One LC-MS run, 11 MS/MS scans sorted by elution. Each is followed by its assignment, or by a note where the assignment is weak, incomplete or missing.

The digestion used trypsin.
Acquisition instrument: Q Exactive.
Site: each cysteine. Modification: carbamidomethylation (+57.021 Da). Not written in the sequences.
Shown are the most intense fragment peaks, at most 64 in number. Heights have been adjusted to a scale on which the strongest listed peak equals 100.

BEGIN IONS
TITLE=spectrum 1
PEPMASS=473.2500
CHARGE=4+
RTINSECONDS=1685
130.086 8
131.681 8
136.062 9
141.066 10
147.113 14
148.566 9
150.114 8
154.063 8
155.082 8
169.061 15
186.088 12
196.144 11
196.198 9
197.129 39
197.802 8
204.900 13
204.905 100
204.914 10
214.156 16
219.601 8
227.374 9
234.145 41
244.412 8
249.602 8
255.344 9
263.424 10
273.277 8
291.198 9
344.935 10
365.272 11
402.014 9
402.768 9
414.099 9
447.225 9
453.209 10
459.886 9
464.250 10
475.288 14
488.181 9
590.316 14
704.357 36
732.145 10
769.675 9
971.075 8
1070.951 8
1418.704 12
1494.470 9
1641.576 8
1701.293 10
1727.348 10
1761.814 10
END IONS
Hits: unknown

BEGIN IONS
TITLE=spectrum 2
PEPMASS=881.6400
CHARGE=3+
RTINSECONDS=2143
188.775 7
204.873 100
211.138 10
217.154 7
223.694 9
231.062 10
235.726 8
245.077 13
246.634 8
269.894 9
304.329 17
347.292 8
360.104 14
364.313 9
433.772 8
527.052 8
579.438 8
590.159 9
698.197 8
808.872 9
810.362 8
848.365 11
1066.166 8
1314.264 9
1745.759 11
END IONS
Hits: unidentified

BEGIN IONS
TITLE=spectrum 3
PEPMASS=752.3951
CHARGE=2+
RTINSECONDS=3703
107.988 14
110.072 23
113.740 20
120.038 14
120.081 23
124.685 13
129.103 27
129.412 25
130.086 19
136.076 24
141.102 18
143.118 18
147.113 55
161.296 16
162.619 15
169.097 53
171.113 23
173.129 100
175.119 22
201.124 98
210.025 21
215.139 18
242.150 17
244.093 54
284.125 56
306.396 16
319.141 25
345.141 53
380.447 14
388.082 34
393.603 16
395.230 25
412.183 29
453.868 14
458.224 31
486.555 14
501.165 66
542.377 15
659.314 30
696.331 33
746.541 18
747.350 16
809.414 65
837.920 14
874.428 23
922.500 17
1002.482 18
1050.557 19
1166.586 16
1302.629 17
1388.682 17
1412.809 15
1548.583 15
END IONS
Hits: no reliable match

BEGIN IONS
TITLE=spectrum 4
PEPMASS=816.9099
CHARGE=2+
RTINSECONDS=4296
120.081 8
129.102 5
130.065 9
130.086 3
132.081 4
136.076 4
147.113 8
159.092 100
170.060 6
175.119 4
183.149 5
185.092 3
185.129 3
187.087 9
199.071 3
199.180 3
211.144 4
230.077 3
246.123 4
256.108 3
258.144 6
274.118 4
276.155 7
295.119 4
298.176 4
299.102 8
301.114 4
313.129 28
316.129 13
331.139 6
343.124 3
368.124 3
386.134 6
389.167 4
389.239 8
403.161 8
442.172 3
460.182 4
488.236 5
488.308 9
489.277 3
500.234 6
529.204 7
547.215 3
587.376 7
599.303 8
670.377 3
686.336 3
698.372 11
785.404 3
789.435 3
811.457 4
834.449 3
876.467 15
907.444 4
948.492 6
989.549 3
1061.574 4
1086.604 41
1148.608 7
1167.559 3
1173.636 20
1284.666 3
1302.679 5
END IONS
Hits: unknown

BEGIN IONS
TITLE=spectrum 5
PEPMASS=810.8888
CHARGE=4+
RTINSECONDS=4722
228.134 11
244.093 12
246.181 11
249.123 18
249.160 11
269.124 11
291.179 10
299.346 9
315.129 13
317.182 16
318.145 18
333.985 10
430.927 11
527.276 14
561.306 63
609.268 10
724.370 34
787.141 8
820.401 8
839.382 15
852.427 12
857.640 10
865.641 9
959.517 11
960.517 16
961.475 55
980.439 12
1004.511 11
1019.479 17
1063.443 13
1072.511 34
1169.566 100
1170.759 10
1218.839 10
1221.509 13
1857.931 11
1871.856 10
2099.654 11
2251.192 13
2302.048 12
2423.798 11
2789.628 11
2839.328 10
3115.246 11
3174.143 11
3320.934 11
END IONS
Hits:
- FTIYHIDAPGQESNAENLAPGYQYPSMVK	very likely, 90%
Calculated mass: 3239.5234 Da | Explained intensity: 51% | Bonds covered: 8 of 28
Interpreted peaks:
228.134  NL internal
244.093  EN internal
246.181  y2
249.123  b2
315.129  GQE internal
318.145  PGY internal
561.306  y5
609.268  PGYQY internal
724.370  y6
852.427  y7
961.475  b8
1072.511  y9
1169.566  y10

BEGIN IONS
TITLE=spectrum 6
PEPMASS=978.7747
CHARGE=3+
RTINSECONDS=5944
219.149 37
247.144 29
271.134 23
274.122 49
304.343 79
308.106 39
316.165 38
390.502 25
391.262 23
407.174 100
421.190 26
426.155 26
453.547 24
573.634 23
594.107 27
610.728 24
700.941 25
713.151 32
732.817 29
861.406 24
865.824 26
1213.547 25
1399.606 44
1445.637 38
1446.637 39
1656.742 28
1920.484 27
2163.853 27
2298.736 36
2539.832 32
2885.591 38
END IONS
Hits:
- VFCLVGDAESAEGSIWEAM[+15.9949]NFASHYK	toss-up, 60%
Interpreted peaks:
219.149  a2
247.144  b2
407.174  b3
421.190  FCL internal
1399.606  y11
1656.742  y14

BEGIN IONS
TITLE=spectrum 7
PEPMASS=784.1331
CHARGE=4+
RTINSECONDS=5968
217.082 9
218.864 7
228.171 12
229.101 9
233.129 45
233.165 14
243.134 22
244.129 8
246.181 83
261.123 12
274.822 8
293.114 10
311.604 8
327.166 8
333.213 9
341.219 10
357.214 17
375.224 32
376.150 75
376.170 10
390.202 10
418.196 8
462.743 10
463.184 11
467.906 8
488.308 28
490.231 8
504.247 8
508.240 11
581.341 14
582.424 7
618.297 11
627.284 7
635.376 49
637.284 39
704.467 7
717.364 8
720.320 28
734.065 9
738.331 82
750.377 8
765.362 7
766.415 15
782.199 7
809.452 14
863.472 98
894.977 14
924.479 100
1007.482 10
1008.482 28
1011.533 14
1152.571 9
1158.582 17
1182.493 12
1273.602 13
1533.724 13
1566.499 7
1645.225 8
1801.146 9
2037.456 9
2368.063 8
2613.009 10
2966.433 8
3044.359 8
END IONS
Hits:
- TDKYETPYDSFPVRLDLDDPMFLEVK	very likely, 90%
Calculated mass: 3132.5002 Da | Explained intensity: 64% | Bonds covered: 11 of 25
Interpreted peaks:
217.082  b2
228.171  y2-H2O
229.101  PM internal
233.129  PY-CO internal
243.134  LE internal
244.129  DK internal
246.181  y2
261.123  PY internal
293.114  YE internal
327.166  b3-H2O
357.214  y3-H2O
375.224  y3
376.150  PYD internal
376.170  PMF internal
390.202  FLE internal
418.196  b7^2
463.184  PYDS internal
488.308  y4
490.231  b4-H2O
508.240  b4
581.341  PVRLD internal
618.297  PMFLE internal
635.376  y5
637.284  b5
717.364  PMFLEV internal
720.320  b6-H2O
738.331  b6
766.415  y6
863.472  y7
1182.493  b10-H2O

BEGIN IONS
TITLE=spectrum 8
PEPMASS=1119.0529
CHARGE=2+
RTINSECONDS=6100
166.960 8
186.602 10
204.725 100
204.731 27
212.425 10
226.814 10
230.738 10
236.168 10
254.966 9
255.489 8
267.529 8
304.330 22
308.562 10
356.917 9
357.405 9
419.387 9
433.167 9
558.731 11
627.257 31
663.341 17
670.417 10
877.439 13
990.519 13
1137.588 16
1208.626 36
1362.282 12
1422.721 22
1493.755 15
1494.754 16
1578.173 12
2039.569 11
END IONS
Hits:
- EIGCNAVADVAFIVDSSGSIGR	very likely, 90%
Calculated mass: 2236.0794 Da | Explained intensity: 35% | Bonds covered: 7 of 21
Interpreted peaks:
627.257  b6-H2O
663.341  y7
877.439  y9
990.519  y10
1137.588  y11
1208.626  y12
1422.721  y14
1493.755  y15
1494.754  y15 13C

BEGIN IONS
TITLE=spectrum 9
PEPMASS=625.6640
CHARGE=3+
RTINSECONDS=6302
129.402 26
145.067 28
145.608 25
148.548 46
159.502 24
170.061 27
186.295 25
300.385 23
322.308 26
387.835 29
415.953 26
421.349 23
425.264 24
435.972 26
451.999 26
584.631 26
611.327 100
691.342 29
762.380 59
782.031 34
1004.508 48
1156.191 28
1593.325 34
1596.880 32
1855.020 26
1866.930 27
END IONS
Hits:
- [-17.0265]-QILSHEALEFLADLHR	very likely, 90%
Calculated mass: 1873.9686 Da | Explained intensity: 31% | Bonds covered: 5 of 15
Interpreted peaks:
425.264  y3
611.327  y5
691.342  b6
762.380  b7
1004.508  b9

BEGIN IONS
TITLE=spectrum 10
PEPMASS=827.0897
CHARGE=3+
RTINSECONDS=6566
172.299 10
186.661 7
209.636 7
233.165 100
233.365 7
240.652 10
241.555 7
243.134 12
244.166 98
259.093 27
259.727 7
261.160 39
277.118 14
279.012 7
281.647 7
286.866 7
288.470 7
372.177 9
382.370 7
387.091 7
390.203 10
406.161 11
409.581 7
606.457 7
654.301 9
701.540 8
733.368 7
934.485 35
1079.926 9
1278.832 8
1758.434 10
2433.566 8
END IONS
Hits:
- IFEELFPGQSHFIPYLWMPK	toss-up, 60%
Interpreted peaks:
233.165  a2
243.134  EL internal
244.166  y2
259.093  EE internal
261.160  b2
277.118  FE internal
372.177  EEL internal
390.203  b3
406.161  FEE internal
654.301  PGQSHF internal
934.485  y7

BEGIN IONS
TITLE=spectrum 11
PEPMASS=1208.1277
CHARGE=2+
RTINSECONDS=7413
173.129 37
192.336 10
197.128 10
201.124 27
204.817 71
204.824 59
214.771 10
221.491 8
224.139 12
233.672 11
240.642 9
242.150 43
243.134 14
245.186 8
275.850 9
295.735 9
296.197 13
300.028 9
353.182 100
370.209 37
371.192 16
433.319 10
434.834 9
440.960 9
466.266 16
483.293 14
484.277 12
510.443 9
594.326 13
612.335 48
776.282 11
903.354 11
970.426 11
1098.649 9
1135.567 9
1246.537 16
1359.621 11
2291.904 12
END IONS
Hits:
- QLQLEPDGTGLSCSLSNGLLSLL	toss-up, 60%
Interpreted peaks:
224.139  b2-H2O
242.150  b2
245.186  y2
353.182  b3-NH3
370.209  b3
371.192  QLE internal
466.266  b4-NH3
483.293  b4
484.277  LQLE internal
594.326  b5-H2O
612.335  b5
1135.567  b11-NH3